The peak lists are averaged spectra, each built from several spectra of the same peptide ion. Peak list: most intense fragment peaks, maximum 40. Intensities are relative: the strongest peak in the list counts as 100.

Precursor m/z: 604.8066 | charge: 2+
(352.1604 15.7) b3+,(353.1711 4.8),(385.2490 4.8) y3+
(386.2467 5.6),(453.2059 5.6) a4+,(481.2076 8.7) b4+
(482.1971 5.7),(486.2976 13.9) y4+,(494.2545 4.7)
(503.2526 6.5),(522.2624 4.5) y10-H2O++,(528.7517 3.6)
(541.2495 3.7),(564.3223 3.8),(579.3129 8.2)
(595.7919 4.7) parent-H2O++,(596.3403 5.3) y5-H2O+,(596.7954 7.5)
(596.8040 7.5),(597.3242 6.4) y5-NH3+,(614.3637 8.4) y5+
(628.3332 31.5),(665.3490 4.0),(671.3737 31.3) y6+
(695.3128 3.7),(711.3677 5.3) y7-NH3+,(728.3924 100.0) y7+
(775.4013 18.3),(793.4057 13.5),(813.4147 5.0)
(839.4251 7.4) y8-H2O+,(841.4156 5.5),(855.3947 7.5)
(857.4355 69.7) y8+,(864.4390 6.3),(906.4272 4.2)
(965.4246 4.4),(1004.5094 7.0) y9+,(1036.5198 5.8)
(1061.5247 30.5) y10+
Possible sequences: {"FGFEGGQTPLR": 0.99}
Molecular formula: C55H81N15O16; Cleavages seen: 8 of 10

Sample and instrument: The biological source of the sample is Zea mays. Frag. method: CID.